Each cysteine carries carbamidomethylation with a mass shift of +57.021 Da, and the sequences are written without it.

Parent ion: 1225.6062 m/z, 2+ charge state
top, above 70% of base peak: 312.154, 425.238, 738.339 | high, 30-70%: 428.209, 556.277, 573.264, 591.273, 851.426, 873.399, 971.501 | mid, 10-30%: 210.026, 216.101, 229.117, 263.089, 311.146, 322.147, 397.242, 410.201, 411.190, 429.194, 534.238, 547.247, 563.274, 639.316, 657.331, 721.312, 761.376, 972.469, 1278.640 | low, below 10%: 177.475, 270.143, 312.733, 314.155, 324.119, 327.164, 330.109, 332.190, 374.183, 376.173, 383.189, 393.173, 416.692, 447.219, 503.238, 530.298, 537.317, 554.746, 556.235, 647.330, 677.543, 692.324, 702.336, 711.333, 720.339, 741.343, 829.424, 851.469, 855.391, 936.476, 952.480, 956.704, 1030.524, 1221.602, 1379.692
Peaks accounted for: 312.154 is b3, 332.190 is y3, 397.242 is a4, 425.238 is b4, 447.219 is y4, 556.277 is b5, 639.316 is b6-H2O, 647.330 is y6, 657.331 is b6, 761.376 is y7, 855.391 is b8-H2O, 873.399 is b8, 971.501 is y9, 972.469 is b9, 1221.602 is y11, 1278.640 is y12, 1379.692 is y13
Proposed peptide: [Delta:H(2)C(2)]-IGDIMTTDVVTGSYPINLSDANK (0.90)
PTMs: an acetaldehyde adduct on the N-terminus; Monoisotopic mass: 2449.2047 Da; Bond coverage: 14 of 22; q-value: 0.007; From protein: Inosine-5'-monophosphate dehydrogenase (PF3D7_0920800, Q8I2U5)

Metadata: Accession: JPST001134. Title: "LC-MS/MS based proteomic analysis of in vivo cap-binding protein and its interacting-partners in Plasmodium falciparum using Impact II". Origin (species): Plasmodium falciparum 3D7. Native P. falciparum 3D7 protein extract applied to m7GTP agarose (control: GTP agarose) beads, eluted with m7GTP; eluted proteins digested and analysed by LC-MS/MS on a Bruker impact II QTOF. Sample details: strain: 3D7. Protease: trypsin. The instrument in this experiment was impact II.